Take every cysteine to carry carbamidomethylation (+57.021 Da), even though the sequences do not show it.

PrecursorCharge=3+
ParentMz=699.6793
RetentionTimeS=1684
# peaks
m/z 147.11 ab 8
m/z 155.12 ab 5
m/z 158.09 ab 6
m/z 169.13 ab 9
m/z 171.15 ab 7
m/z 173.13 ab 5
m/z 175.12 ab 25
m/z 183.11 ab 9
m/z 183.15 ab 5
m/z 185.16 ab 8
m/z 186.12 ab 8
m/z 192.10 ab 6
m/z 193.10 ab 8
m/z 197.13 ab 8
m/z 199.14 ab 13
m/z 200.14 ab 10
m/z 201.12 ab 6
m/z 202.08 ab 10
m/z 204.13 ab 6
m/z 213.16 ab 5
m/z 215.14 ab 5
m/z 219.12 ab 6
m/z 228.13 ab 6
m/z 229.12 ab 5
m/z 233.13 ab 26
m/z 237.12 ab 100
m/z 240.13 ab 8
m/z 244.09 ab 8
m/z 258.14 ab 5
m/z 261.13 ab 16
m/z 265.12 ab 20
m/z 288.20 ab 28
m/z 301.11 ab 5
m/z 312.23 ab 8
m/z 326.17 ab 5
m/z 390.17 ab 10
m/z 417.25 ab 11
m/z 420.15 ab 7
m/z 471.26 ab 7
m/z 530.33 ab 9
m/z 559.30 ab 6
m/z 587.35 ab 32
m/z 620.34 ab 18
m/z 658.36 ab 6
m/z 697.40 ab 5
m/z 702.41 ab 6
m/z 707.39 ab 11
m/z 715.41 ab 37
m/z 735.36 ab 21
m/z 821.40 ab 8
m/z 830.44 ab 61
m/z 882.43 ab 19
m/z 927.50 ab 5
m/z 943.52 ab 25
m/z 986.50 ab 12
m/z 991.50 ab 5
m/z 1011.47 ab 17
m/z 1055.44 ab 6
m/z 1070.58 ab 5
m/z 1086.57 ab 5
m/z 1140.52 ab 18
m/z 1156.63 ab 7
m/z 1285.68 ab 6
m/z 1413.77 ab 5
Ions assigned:
175.12,y1 +R
288.20,y2 +I
417.25,y3 +E
530.33,y4 +I
587.35,y5 +G
715.41,y6 +Q
830.44,y7 +D
943.52,y8 +I
1156.63,y10 +NV
1285.68,y11 +E
1413.77,y12 +K
707.39,y12^2+
265.12,b2 +TY
1055.44,b8
158.09,y1-NH3
697.40,y6-H2O
237.12,a2
185.16,internal-VI-CO
201.12,internal-ID-CO
202.08,internal-SN
213.16,internal-VI
229.12,internal-ID
240.13,internal-KE-H2O
244.09,internal-EN
258.14,internal-KE
301.11,internal-DQG
420.15,internal-SNW[Dioxidation]
471.26,internal-KENV
First choice: TYSNW[Dioxidation]KENVIDQGIEIR, 85%; else anything else, 15%
Formula: C91H141N25O32
Calculated monoisotopic mass: 2096.0174 Da
Error: -0.7 ppm
Intensity explained: 58%
Backbone bonds with an ion: 13 of 16
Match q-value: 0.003
Neutral mass: 2096.016 Da
Order not fixed by the main ion series: T1-Y2, S3-W5

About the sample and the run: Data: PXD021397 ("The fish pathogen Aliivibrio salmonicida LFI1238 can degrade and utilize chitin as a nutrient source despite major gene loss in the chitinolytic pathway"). The sample originates from Aliivibrio salmonicida LFI1238. Conditions of this sample: strain: LFI1238; medium: minimal medium with 1% beta-chitin as sole carbon source; time: mid-exponential phase. Proteolytic enzyme: trypsin. Instrument: Q Exactive, HCD.